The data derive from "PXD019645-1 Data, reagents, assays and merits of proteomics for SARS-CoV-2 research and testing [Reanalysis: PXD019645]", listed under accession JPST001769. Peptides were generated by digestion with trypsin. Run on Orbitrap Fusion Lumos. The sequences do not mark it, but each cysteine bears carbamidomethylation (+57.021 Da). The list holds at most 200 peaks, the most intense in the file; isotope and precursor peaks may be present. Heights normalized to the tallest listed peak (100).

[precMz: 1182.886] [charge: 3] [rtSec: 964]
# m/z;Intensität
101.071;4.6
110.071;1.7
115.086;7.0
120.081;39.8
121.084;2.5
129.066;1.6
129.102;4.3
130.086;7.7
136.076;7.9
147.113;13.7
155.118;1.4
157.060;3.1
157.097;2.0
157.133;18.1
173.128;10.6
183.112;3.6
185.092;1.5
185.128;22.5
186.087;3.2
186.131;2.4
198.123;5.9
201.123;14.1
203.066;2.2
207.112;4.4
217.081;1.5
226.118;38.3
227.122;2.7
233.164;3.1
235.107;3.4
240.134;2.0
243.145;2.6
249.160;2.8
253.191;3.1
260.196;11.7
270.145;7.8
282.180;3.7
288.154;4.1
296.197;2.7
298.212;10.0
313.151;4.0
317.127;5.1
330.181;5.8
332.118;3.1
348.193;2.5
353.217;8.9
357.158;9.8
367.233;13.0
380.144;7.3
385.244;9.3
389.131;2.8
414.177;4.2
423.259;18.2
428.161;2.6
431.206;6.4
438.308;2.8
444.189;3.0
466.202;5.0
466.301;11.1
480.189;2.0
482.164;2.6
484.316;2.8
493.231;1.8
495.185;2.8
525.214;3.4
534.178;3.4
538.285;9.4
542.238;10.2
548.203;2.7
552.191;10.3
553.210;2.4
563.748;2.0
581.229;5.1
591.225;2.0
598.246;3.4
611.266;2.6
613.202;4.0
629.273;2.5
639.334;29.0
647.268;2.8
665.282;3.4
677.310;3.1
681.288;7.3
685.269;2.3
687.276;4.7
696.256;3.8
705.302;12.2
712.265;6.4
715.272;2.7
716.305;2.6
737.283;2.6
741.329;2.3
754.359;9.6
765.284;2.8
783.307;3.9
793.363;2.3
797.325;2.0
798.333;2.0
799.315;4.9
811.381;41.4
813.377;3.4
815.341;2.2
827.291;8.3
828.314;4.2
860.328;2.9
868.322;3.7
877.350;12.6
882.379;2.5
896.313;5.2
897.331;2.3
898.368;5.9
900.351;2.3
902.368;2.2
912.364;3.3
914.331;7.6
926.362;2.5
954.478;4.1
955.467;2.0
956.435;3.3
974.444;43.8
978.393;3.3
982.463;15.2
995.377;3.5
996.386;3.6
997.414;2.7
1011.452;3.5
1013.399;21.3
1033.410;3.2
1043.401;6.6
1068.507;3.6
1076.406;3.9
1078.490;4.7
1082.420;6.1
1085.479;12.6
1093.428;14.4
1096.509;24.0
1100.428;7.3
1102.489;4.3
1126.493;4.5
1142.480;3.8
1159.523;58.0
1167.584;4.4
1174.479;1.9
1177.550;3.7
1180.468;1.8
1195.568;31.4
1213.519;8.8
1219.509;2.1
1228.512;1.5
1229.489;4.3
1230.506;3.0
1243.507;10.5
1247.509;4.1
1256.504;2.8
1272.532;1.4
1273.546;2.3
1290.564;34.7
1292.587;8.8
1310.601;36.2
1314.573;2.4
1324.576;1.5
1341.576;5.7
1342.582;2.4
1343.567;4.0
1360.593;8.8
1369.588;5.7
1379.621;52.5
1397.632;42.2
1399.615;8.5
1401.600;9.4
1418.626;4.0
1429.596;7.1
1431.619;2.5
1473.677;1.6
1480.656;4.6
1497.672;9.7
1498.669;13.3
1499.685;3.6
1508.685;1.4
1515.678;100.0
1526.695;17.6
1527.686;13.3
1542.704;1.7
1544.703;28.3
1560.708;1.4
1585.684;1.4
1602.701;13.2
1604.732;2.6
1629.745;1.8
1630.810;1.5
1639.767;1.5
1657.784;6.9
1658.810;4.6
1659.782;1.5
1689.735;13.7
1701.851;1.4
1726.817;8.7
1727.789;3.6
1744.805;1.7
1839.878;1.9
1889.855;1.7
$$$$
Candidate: ALLSVMDDHNVDSFISLSSPQMGQYGDTDYLK - 99%
Modified residues: none | Chemical formula: C154H236N38O54S2 | Monoisotopic mass: 3545.6331 Da | Bond coverage: 26 of 31 | Neutral mass: 3545.636 Da | Residues the ladder does not order: A1-L2, M6-H9, G23-Q24
Fragment matches:
- 101.07: Q immonium
- 110.07: H immonium
- 120.08: F immonium
- 121.08: F immonium isotope
- 129.10: y1-H2O
- 130.09: y1-NH3
- 136.08: Y immonium
- 147.11: y1
- 157.10: internal SP-CO
- 157.13: a2
- 173.13: internal LS-CO
- 183.11: internal LS-H2O
- 185.09: internal SP
- 185.13: b2
- 186.09: internal GQ
- 186.13: b2 isotope
- 198.12: internal PQ-CO
- 201.12: internal LS
- 203.07: internal DS
- 207.11: internal SF-CO
- 217.08: internal DT
- 226.12: internal PQ
- 227.12: internal PQ isotope
- 235.11: internal SF
- 260.20: y2
- 270.15: internal SLS-H2O
- 288.15: internal SLS
- 298.21: b3
- 313.15: internal SPQ
- 317.13: internal QMG
- 330.18: internal SFI-H2O
- 348.19: internal SFI
- 357.16: internal PQM
- 367.23: b4-H2O
- 380.14: internal TDY
- 385.24: b4
- 389.13: internal GDTD
- 414.18: internal PQMG
- 423.26: y3
- 444.19: internal SPQM
- 466.20: internal DHNV
- 466.30: b5-H2O
- 480.19: internal MGQY
- 482.16: internal DDHN
- 484.32: b5
- 493.23: internal TDYL
- 538.29: y4
- 542.24: internal PQMGQ
- 639.33: y5
- 705.30: internal PQMGQY
- 754.36: y6
- 793.36: y7-H2O
- 811.38: y7
- 956.44: y8-H2O
- 974.44: y8
- 982.46: b9
- 1068.51: a10
- 1078.49: b10-H2O
- 1085.48: y9-NH3
- 1096.51: b10
- 1159.52: y10
- 1167.58: a11
- 1195.57: b11
- 1273.55: y11-NH3
- 1290.56: y11
- 1292.59: b12-H2O
- 1310.60: b12
- 1379.62: b13-H2O
- 1397.63: b13
- 1401.60: y12-NH3
- 1418.63: y12
- 1497.67: y13-H2O
- 1498.67: y13-H2O isotope
- 1499.69: y13-H2O 2nd isotope
- 1515.68: y13
- 1526.70: b14-H2O
- 1527.69: b14-H2O isotope
- 1544.70: b14
- 1585.68: y14-NH3
- 1602.70: y14
- 1639.77: b15-H2O
- 1657.78: b15
- 1689.74: y15
- 1726.82: b16-H2O
- 1727.79: b16-NH3
- 1744.81: b16
- 1839.88: b17-H2O
- 1889.86: y17